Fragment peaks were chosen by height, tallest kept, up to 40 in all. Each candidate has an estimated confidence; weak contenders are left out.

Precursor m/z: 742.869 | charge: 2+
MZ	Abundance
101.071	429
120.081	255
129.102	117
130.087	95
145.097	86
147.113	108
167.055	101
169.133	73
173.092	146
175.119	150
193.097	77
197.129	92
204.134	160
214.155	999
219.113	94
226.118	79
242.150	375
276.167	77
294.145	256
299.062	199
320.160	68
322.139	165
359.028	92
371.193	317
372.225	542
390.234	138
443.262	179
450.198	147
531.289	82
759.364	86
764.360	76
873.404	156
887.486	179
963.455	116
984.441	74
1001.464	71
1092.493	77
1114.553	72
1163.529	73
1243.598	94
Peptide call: (cam)-ALELQNSNDAPGAK
Estimated confidence: moderate, 65%
Alternative assignments: none of these [very weak, 35%]
Observed mass: 1483.723 Da
Annotated peaks: 101.071 is a1 | 129.102 is y1-H2O | 130.087 is y1-NH3 | 147.113 is y1 | 214.155 is a2 | 226.118 is APG internal | 242.150 is b2 | 371.193 is b3 | 372.225 is y4 | 443.262 is y5 | 759.364 is y8 | 873.404 is y9 | 984.441 is y10-NH3 | 1001.464 is y10 | 1114.553 is y11 | 1243.598 is y12

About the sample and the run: Sample origin: Methylomonas sp. The digest was prepared with trypsin. Mass spectrometer: Q Exactive Plus. Fragmentation method: HCD.